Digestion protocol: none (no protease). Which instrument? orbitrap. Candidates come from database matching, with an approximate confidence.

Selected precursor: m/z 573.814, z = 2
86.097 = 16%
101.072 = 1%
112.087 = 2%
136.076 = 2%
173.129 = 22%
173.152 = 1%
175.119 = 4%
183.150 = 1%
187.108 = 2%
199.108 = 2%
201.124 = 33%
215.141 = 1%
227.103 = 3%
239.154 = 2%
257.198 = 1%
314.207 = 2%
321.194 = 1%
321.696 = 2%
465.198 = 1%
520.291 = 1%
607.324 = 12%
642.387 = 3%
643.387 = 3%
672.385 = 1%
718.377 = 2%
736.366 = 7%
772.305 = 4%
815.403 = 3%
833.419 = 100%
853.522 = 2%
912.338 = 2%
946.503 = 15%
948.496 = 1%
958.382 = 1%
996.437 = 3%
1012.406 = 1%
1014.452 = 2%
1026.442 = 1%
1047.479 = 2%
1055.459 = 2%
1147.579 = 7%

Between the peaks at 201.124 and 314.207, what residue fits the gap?
Delta = 113.083; match: leucine or isoleucine (L/I) (residue mass 113.084).

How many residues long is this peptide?
A total of 10 residues.

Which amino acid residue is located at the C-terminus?
R, that is, arginine.

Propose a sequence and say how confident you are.
TVIPESTIMR
Chance of being right: 0.99

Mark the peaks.
mz,ion
86.097,immonium L/I
112.087,immonium R-NH3
173.129,a2
175.119,y1
199.108,internal-PE-CO
201.124,b2
215.141,internal-TI
227.103,internal-PE
314.207,b3
520.291,y4
607.324,y5
736.366,y6
815.403,y7-H2O
833.419,y7
946.503,y8

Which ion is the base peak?
The peak at m/z 833.419 belongs to y7, i.e. the last 7 residues (PESTIMR), charge 1+.

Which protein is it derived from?
A-kinase anchor protein 9 (AKAP9, Q99996), residues 76 to 85.

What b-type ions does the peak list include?
b2 and b3.

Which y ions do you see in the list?
y1, y4, y5, y6, y7 and y8.